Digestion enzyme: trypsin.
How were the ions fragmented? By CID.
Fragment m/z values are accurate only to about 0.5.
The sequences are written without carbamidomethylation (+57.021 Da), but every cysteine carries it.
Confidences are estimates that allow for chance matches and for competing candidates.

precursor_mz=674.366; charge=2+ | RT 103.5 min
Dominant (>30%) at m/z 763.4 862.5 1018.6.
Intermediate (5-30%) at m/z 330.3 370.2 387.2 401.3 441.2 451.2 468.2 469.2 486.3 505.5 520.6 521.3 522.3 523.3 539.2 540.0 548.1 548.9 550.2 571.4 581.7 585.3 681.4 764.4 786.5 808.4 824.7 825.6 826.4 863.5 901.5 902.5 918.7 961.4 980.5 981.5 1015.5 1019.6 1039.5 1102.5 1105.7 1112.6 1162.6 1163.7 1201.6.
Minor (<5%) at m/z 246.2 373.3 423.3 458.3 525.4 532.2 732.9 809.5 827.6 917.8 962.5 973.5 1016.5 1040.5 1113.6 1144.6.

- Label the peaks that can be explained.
  246.2,y2 +VK
522.3,y4 +FE
763.4,y6 +LQ
862.5,y7 +V
961.4,y8 +V
1018.6,y9 +G
1105.7,y10 +S
1162.6,y11 +G
330.3,b4
387.2,b5 +G
486.3,b6 +V
585.3,b7 +V
826.4,b9 +LQ
973.5,b10 +F
1102.5,b11 +E
1201.6,b12 +V
1144.6,y11-H2O
370.2,b5-NH3
468.2,b6-H2O
469.2,b6-NH3
681.4,b8-NH3
808.4,b9-H2O
458.3,a6
523.3,y4 isotope
764.4,y6 isotope
827.6,b9 isotope
863.5,y7 isotope
962.5,y8 isotope
1019.6,y9 isotope
1163.7,y11 isotope

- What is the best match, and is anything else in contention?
  NAGSGVVLQFEVK [0.99]

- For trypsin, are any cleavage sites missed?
  No site was missed.

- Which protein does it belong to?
  Putative regulatory protein (Bd2879, Q6MJA2, Bdellovibrio bacteriovorus), residues 301 to 313.